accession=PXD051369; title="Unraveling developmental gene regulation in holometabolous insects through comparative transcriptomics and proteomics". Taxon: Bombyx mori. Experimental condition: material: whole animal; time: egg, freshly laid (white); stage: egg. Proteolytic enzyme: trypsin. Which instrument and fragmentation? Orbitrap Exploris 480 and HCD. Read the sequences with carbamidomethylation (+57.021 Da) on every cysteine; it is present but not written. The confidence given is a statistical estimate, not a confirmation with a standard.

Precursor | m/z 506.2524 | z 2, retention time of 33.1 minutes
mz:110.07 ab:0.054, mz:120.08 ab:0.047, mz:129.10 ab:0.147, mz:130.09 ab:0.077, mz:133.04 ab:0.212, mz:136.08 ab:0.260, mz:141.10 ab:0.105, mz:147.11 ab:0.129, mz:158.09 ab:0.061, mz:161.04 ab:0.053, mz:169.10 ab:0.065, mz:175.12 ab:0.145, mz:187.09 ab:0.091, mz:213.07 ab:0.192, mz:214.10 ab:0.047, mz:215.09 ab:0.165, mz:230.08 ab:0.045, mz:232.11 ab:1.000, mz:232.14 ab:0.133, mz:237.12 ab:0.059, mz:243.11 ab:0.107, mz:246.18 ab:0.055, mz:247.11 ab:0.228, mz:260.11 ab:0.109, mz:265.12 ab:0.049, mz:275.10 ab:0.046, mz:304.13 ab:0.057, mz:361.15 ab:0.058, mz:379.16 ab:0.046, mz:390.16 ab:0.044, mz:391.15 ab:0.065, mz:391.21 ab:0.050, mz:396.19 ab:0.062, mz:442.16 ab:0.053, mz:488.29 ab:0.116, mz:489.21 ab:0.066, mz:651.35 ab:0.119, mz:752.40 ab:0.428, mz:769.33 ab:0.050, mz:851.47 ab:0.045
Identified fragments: 147.11 = y1 +K | 246.18 = y2 +V | 488.29 = y4 +NQ | 651.35 = y5 +Y | 752.40 = y6 +T | 851.47 = y7 +V | 260.11 = b2 +CV | 361.15 = b3 +T | 129.10 = y1-H2O | 130.09 = y1-NH3 | 133.04 = a1 | 232.11 = a2 | 237.12 = internal TY-CO | 243.11 = internal NQ | 247.11 = internal TY-H2O | 265.12 = internal TY | 379.16 = internal TYN | 136.08 = imm(Y)
Top candidate: CVTYNQVK (0.99)
Molecular formula: C43H70N12O14S
Error: +4.7 ppm
Matched intensity: 66%
Bonds covered: 6 of 7
Protein: Tryptophan--tRNA ligase, cytoplasmic (A0A8R1WEP8)
Protein positions: 190-197
Species: Bombyx mori
Observed mass: 1010.490 Da